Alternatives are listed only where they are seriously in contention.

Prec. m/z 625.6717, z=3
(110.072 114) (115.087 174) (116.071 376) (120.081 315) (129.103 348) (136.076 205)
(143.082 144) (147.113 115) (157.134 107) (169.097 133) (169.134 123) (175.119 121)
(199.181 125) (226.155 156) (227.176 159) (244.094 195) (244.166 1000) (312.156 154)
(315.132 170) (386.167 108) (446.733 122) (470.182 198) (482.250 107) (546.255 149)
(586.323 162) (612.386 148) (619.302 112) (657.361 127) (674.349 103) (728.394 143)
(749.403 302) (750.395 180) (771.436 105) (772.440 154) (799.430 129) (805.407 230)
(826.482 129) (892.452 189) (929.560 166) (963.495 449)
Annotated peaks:
147.113,y1 +K
244.166,y2 +P
586.323,y6
657.361,y7 +A
728.394,y8 +A
799.430,y9 +A
143.082,b2 +AA
749.403,b7
892.452,b8 +E[Methyl]
446.733,b8++
963.495,b9 +A
482.250,b9++
129.103,y1-H2O
226.155,y2-H2O
115.087,a2
169.097,internal PA
244.094,internal AGD
315.132,internal AAGD
546.255,internal PAYE[Methyl]A
120.081,imm(F)
136.076,imm(Y)
Match: AAFKPAYE[Methyl]AIAAAGDAVPK
Probability: 0.90
Formula: C87H135N21O25 | Calculated mass: 1873.9938 Da | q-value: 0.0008 | Species: Neurospora crassa | Measured neutral mass: 1873.993 Da | Order taken from the database: F3-Y7, G14-V17

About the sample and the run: Species: Neurospora crassa. Conditions of this sample: strain: FGSC 2489; genotype: wild type; medium: Vogel's salts, pre-grown on 2% sucrose; treatment: cellobiose; dose: 0.5%; time: 2 minute. The peptides come from proteins digested with trypsin. Source instrument: Q Exactive.